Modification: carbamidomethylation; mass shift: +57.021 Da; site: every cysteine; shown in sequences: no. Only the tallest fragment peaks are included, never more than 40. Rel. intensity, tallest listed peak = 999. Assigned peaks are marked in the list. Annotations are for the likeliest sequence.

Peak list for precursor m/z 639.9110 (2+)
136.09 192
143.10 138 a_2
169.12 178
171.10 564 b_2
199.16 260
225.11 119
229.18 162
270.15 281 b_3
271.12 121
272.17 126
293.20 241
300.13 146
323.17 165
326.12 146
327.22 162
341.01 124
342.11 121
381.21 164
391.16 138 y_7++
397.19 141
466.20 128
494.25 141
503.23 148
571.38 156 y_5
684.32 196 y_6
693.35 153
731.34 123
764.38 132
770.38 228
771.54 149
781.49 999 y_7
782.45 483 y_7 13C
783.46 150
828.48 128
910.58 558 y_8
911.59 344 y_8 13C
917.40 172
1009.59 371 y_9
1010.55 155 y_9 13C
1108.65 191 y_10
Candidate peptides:
#1 AVVVEPIGLILR: almost certain, 99%
Modified residues: none
Formula: C60H107N15O15
Precursor error: +0.3 ppm
Matched intensity: 52%
Bonds covered: 6 of 11
Protein's organism: Trichodesmium erythraeum

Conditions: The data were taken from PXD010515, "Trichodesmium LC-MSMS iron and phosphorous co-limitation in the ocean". Organism: Trichodesmium erythraeum IMS101. The sample: strain: IMS101. enzyme=trypsin. The instrument in this experiment was Orbitrap Fusion. Expect fragment mass errors of up to 0.5 m/z.